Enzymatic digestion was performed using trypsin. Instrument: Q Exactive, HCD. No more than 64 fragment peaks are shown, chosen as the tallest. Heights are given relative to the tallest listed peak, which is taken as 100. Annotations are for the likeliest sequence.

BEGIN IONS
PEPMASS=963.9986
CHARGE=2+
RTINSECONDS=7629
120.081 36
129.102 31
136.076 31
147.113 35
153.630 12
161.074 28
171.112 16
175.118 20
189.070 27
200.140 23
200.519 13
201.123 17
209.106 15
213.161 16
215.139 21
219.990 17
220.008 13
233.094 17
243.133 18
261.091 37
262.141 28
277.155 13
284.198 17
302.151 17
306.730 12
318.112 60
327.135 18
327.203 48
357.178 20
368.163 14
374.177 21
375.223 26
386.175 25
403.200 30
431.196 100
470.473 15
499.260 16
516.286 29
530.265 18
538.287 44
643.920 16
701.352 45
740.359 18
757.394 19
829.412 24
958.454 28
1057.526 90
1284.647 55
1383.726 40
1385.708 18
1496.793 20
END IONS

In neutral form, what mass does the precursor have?
1925.983 Da, the result of (m/z minus 1.00728) times 2.

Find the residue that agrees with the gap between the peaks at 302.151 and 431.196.
The gap comes to 129.045. The residue that fits is glutamate (E), residue mass 129.043.

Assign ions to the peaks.
ion	m/z
y1	147.113
y2	262.141
y3	375.223
y4	538.287
y5	701.352
y6	829.412
y7	958.454
y8	1057.526
y10	1284.647
y11	1383.726
y12	1496.793
b2	171.112
b3	302.151
b4	431.196
b7	757.394
y1-H2O	129.102
b7-NH3	740.359
a4	403.200
internal GM-CO	161.074
internal GM	189.070
internal IV	213.161
internal EI-CO	215.139
internal ME-CO	233.094
internal EI	243.133
internal ME	261.091
internal YL	277.155
internal GME	318.112
internal YY	327.135
internal IVN	327.203
internal VEQ	357.178
internal MEI	374.177
Y immonium	136.076

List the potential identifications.
- IGMEIVNIVEQYYLDK (confidence 99%)

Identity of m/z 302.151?
Ion: b3. m/z: 302.151. Corresponds to the first 3 residues (IGM), charge 1+.

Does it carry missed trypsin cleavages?
No, none.

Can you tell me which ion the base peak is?
m/z 431.196 is assigned as b4, that is, the first 4 residues (IGME), charge 1+.